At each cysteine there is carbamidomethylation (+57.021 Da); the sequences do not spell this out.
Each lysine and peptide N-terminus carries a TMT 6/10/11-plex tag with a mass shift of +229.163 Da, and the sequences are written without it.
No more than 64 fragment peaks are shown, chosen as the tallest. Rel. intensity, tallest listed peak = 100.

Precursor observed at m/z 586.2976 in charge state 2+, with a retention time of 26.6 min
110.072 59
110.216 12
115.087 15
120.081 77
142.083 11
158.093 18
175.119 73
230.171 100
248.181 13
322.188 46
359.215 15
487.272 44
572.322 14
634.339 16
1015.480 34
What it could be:
  EQFSEFR (98%)
PTMs: only the fixed ones
Monoisotopic mass: 1170.5872 Da
Explained intensity: 71%
Backbone bonds with an ion: 5 of 6
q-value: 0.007
Species: Danio rerio
Ions assigned: y1 (175.12), y2 (322.19), b1 (359.22), b2 (487.27), b3 (634.34), y1-NH3 (158.09), imm F (120.08), whole tag (230.17)

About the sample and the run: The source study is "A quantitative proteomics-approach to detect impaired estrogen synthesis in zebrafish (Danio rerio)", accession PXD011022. The analysed material came from Danio rerio. Tissue homogenized in urea/thiourea/CHAPS/TEAB; TCEP reduction, iodoacetamide alkylation, overnight trypsin digestion; TMT-6plex labelling and pooling; nanoLC gradient 5–95% acetonitrile, data-dependent acquisition on Q Exactive. Cleavage enzyme: trypsin. Spectra were acquired on Q Exactive.